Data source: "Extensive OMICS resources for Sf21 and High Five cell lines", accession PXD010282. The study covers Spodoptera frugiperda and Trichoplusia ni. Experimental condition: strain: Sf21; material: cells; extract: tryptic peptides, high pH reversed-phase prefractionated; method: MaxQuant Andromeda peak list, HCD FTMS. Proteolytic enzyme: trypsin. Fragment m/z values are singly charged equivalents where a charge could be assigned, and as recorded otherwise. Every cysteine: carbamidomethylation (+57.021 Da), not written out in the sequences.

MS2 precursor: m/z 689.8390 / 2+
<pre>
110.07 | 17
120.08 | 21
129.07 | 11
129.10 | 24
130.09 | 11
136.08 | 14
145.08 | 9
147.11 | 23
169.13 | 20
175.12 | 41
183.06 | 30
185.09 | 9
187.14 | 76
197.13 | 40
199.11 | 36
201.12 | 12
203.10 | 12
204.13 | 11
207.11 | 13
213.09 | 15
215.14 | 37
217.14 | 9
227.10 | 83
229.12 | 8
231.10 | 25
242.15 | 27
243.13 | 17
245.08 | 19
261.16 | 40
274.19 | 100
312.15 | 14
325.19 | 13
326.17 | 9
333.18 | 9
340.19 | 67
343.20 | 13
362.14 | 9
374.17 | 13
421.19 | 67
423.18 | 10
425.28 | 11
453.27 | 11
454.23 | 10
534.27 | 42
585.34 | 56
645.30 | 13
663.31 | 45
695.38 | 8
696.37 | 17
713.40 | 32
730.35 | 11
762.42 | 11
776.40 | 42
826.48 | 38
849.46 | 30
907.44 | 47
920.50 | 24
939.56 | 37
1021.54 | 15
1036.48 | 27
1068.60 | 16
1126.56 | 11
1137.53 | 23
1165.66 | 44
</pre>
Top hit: GALTEMIELCGGK (confidence 0.99)
PTMs: only the fixed ones; Chemical formula: C57H99N15O20S2; Intensity explained: 31%; Cleavages seen: 11 of 12; Order taken from the database: G1-A2
Peak identities:
mz,ion
421.19,y4
907.44,y8
663.31,y6
534.27,y5
776.40,y7
261.16,y3
1036.48,y9
242.15,b3
129.10,y1-H2O
1137.53,y10
147.11,y1
343.20,b4
325.19,b4-H2O
374.17,EMI internal
645.30,y6-H2O
204.13,y2
130.09,y1-NH3
129.07,b2
454.23,y8 2+
362.14,TEM internal